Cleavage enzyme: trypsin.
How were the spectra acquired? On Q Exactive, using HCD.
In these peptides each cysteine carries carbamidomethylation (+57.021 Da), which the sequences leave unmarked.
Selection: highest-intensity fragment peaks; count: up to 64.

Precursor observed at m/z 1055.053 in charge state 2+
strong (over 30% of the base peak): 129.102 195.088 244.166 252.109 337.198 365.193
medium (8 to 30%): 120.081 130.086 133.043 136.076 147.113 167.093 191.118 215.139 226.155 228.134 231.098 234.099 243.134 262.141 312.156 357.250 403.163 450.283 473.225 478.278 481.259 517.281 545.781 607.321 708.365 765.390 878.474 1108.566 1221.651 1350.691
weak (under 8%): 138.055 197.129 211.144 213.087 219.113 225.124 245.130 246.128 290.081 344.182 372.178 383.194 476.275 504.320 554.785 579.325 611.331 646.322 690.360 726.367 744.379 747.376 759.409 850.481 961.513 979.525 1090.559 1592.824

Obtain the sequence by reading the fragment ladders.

Precursor at m/z 1055.053 and 2+, hence neutral mass 2108.091 Da.

y ions: C-terminus first, starting mass water plus a proton (19.018):
y1 147.113: +128.095 = K
y2 244.166: +97.053 = P
y3 357.250: +113.084 = L/I
y4 517.281: +160.031 = C(+57.02)
y5 646.322: +129.041 = E
y6 759.409: +113.087 = L/I
The whole peptide (MH+) lies 1349.69 above the last y ion, matching an unassigned stretch

The b series is read from the N-terminus and starts from a proton (1.007):
b2 195.088: +194.081 = perhaps G + H (order unknown)
b3 252.109: +57.021 = G
b4 365.193: +113.084 = L/I
b5 478.278: +113.085 = L/I
b6 607.321: +129.043 = E
b7 708.365: +101.044 = T
b8 765.390: +57.025 = G
b9 878.474: +113.084 = L/I
b10 979.525: +101.051 = T
b11 1108.566: +129.041 = E
b12 1221.651: +113.085 = L/I
b13 1350.691: +129.040 = E
b15 1592.824: +242.133 = perhaps E + L/I, or K + N (order unknown)

Putting the steps together: <gap 194.081>GLLETGLTELELECLPK. This is not a full sequence. Mass does not tell L from I, so L stands for either.

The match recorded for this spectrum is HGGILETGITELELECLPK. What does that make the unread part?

The gap of 194.081 is HG, calculated 194.080.
Calculated mass 2108.082 Da; observed 2108.091 Da.

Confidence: firm, 99%
Peak annotations: 129.102: y1-18, 130.086: y1-17, 133.043: C(cam) immonium, 147.113: y1, 167.093: a2, 195.088: b2, 197.129: int IT-18, 211.144: int LP, 213.087: int ET-18, 215.139: int IT, 225.124: int LE-18, 226.155: y2-18, 228.134: int GGI, 231.098: int ET, 234.099: b3-18, 243.134: int LE, 244.166: y2, 252.109: b3, 290.081: int EC, 337.198: a4, 344.182: int LET, 357.250: y3, 365.193: b4, 372.178: int ELE, 403.163: int LEC, 450.283: a5, 473.225: int TELE, 478.278: b5, 481.259: b10-18(2+), 517.281: y4, 545.781: b11-18(2+), 554.785: b11(2+), 579.325: a6, 607.321: b6, 611.331: b12(2+), 646.322: y5, 690.360: b7-18, 708.365: b7, 747.376: b8-18, 759.409: y6, 765.390: b8, 850.481: a9, 878.474: b9, 961.513: b10-18, 979.525: b10, 1090.559: b11-18, 1108.566: b11, 1221.651: b12, 1350.691: b13, 1592.824: b15